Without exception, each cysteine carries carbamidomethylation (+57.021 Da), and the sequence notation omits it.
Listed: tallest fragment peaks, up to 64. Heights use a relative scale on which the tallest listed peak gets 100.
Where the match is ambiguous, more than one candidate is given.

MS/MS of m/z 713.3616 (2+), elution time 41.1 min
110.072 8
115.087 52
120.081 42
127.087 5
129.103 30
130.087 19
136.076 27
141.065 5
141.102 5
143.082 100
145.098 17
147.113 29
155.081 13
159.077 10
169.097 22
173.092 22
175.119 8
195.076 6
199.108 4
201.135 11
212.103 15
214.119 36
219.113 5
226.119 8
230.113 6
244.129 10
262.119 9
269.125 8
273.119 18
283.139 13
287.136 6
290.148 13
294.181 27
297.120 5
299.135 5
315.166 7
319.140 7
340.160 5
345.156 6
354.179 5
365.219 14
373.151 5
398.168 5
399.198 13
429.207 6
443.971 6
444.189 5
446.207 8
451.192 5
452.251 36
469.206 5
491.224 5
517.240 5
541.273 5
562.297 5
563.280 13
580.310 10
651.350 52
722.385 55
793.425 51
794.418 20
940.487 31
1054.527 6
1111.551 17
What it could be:
  AAATGNFAAAQSAFK | 0.99
Chemical formula: C63H96N18O20; Mass error: +2.7 ppm; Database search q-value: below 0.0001; From protein: Uncharacterized protein (HMPREF9195_01049, A0AA87TF90); Residues: 227-241; Measured neutral mass: 1424.709 Da; Order taken from the database: none
Peak labels:
115.09: a2
120.08: immonium F
129.10: y1-H2O
130.09: y1-NH3
141.07: internal TG-H2O
143.08: b2
145.10: internal AT-CO
147.11: y1
155.08: internal AT-H2O
159.08: internal TG
173.09: internal AT
212.10: internal ATG-H2O
214.12: b3
219.11: internal FA
226.12: internal AAT-H2O
230.11: internal ATG
244.13: internal AAT
262.12: internal NF
269.13: internal AQS-H2O
273.12: internal TGN
287.14: internal AQS
290.15: internal FAA
294.18: y2
315.17: b4
319.14: internal GNF
354.18: b5-H2O
365.22: y3
452.25: y4
469.21: b6-NH3
562.30: y5-H2O
563.28: y5-NH3
580.31: y5
651.35: y6
722.39: y7
793.43: y8
940.49: y9
1054.53: y10
1111.55: y11

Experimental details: The sample: material: cell pellet. Protease for the digest: trypsin. The instrument was Q Exactive.